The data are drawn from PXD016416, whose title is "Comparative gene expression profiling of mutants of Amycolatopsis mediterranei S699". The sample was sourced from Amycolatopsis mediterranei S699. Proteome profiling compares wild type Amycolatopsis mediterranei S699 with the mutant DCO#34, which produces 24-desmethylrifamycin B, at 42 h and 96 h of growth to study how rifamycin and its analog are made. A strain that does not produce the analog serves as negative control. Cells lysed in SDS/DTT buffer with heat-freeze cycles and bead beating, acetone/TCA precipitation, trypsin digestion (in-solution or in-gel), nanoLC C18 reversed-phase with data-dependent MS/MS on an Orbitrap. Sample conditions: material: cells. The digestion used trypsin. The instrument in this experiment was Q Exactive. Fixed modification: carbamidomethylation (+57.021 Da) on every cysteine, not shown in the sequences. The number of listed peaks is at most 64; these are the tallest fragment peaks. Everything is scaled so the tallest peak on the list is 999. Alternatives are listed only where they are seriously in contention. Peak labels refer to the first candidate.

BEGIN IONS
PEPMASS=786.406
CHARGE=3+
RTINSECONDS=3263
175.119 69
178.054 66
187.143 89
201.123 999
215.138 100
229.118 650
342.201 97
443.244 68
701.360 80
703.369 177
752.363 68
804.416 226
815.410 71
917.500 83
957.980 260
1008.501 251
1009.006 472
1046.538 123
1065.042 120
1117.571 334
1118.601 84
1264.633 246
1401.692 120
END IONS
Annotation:
ion	m/z
y1+	175.12
int(LT-CO)	187.14
a2+	201.12
int(LT)	215.14
b2+	229.12
b3+	342.20
b4+	443.24
y12++	701.36
y6+	703.37
y7+	804.42
y14++	815.41
y8+	917.50
y17++	957.98
y18++	1008.50
y18++ iso1	1009.01
y9+	1046.54
y19++	1065.04
y10+	1117.57
y11+	1264.63
y12+	1401.69
Best hit: DILTGVEDLHFAELTSQDVVR
ID confidence: 99%
Formula: C103H165N27O36
Calculated mass: 2356.1911 Da
Explained intensity: 96%
Cleavages seen: 12 of 20